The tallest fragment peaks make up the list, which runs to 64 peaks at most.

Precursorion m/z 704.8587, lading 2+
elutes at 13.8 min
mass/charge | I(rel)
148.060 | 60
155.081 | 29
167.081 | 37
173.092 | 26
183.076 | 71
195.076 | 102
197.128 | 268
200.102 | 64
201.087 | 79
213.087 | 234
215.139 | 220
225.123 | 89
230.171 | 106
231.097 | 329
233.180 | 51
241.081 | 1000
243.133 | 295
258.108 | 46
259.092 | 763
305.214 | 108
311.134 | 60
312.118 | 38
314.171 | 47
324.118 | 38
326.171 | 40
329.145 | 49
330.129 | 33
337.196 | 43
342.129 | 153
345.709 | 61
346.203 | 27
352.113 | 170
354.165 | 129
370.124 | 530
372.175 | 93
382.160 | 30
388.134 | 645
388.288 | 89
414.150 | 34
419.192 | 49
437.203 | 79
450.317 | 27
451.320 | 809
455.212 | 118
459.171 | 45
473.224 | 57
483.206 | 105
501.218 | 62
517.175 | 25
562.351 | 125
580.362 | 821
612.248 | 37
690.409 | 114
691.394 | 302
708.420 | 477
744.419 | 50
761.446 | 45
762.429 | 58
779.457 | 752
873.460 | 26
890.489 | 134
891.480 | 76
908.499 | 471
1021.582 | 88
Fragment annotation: {"b2-H2O": 241.081, "y2": 580.362, "y1": 451.320, "b2": 259.092, "y4": 779.457, "b3": 388.134, "b3-H2O": 370.124, "y3": 708.420, "y5": 908.499, "a2": 231.097, "y3-NH3": 691.394, "internal EI": 243.133, "internal EI-CO": 215.139, "y5-H2O": 890.489, "internal EEI-H2O": 354.165, "y2-H2O": 562.351, "y3-H2O": 690.409, "whole tag": 305.214, "b4-H2O": 483.206, "internal EEI": 372.175, "internal EI-H2O": 225.123, "y6": 1021.582, "internal EA": 201.087, "y5-NH3": 891.480, "internal EA-H2O": 183.076, "internal AQ": 200.102, "b4": 501.218, "internal EAQ-H2O": 311.134, "y4-NH3": 762.429, "a4": 473.224, "internal EAQ": 329.145, "internal IEA": 314.171, "internal QE": 258.108, "y4-H2O": 761.446, "b5-H2O": 612.248, "internal EA-CO": 173.092}
Proposed sequence: EEEIEAQEK[TMTpro], 99%
PTMs: a TMTpro tag on K9 | Formula: C53[13C]7H98N12[15N]2O24 | Monoisotopic mass: 1407.7054 Da | Backbone bonds with an ion: 7 of 8 | Source protein: DnaJ homolog subfamily C member 8 (DNAJC8, O75937) | Taxon: Homo sapiens | Observed mass: 1407.703 Da

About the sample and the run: Sample organism: Homo sapiens. Recorded for this sample: material: cells. Digestion protease: trypsin. Fragmentation: HCD.